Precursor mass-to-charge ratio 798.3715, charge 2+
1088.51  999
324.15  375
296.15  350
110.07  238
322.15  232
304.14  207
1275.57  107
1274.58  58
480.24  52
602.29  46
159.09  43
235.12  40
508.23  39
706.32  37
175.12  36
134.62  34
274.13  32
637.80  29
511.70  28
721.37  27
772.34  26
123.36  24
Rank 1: SPHWPQNFPENSR (strong, 90%)
Elemental formula: C71H98N22O21
Explained intensity: 91%
Source protein: Cubilin (CUBN, O60494)
Position in protein: 2818-2830
Marked peaks: 110.07 = imm H, 159.09 = imm W, 175.12 = y1, 235.12 = int(PH), 296.15 = int(HW-CO), 304.14 = b3-H2O, 322.15 = b3, 324.15 = int(HW), 480.24 = a4, 508.23 = b4, 602.29 = y5, 637.80 = y10(2+), 706.32 = y11(2+), 1088.51 = y9, 1274.58 = y10

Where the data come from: The analysed material came from Homo sapiens. Sample conditions: run type: fraction series; material: kidney cortex biopsy, pooled; fraction: gel slice 03. Digestion of the proteins employed trypsin. Note that the instrument was Q Exactive HF.